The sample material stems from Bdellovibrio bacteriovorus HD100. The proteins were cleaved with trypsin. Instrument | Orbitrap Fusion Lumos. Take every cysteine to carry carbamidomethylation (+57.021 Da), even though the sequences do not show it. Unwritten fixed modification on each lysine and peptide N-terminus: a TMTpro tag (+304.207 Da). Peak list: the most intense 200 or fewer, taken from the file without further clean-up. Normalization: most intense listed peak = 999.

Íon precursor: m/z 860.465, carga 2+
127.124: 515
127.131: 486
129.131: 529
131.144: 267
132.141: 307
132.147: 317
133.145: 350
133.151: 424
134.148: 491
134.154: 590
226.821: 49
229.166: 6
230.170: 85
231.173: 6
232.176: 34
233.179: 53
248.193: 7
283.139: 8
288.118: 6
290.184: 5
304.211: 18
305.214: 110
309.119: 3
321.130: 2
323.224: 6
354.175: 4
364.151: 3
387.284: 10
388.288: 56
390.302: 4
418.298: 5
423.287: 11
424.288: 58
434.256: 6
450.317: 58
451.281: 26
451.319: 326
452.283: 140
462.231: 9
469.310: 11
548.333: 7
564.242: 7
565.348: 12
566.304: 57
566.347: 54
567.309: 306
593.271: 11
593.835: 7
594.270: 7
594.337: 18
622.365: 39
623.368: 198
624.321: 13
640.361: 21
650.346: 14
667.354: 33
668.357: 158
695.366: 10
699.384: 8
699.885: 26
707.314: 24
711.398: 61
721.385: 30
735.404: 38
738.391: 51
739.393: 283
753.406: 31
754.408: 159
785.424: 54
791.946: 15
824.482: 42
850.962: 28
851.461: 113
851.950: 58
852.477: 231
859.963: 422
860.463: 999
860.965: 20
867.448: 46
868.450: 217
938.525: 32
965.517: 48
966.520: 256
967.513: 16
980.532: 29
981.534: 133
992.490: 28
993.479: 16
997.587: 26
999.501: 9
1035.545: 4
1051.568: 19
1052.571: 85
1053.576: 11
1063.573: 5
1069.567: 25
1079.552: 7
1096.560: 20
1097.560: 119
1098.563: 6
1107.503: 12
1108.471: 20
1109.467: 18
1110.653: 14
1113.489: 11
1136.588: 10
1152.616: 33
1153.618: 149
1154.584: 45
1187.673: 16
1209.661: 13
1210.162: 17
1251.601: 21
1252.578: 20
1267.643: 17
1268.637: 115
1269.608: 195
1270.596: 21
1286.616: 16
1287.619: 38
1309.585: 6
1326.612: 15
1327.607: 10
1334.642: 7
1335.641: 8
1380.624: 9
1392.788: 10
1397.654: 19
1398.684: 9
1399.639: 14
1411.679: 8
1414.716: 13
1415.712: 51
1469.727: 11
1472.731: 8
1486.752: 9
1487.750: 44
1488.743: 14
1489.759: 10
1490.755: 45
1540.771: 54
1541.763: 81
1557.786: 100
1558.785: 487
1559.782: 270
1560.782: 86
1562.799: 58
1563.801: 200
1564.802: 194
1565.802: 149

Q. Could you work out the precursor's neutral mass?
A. The expression (m/z − 1.00728) × 2 evaluates to 1718.915 Da.

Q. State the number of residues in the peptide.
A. The peptide is 10 residues long.

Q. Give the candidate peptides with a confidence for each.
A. FDTALNMGDK
Probability correct: 0.99

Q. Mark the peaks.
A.
| m/z | ion |
|---|---|
| 127.12 | reporter |
| 127.13 | reporter |
| 129.13 | reporter |
| 131.14 | reporter |
| 132.14 | reporter |
| 132.15 | reporter |
| 133.15 | reporter |
| 133.15 | reporter |
| 134.15 | reporter |
| 134.15 | reporter |
| 288.12 | internal DTA |
| 305.21 | whole tag |
| 424.29 | a1 |
| 451.32 | y1 |
| 452.28 | b1 |
| 548.33 | y2-18 |
| 566.35 | y2 |
| 567.31 | b2 |
| 623.37 | y3 |
| 640.36 | a3 |
| 650.35 | b3-18 |
| 668.36 | b3 |
| 711.40 | a4 |
| 721.39 | b4-18 |
| 739.39 | b4 |
| 754.41 | y4 |
| 824.48 | a5 |
| 851.46 | p-18(2+) |
| 851.95 | p-17(2+) |
| 852.48 | b5 |
| 860.46 | p(2+) |
| 860.97 | p(2+) M+1 |
| 868.45 | y5 |
| 938.53 | a6 |
| 966.52 | b6 |
| 981.53 | y6 |
| 1035.55 | y7-17 |
| 1052.57 | y7 |
| 1053.58 | y7 M+1 |
| 1069.57 | a7 |
| 1079.55 | b7-18 |
| 1097.56 | b7 |
| 1098.56 | b7 M+1 |
| 1153.62 | y8 |
| 1154.58 | b8 |
| 1251.60 | b9-18 |
| 1252.58 | b9-17 |
| 1268.64 | y9 |
| 1269.61 | b9 |

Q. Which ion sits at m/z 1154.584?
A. The m/z 1154.584 peak is b8, meaning the first 8 residues (FDTALNMG), charge 1+.

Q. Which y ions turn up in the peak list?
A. y1, y2, y3, y4, y5, y6, y7, y8 and y9.

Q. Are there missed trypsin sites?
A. No site was missed.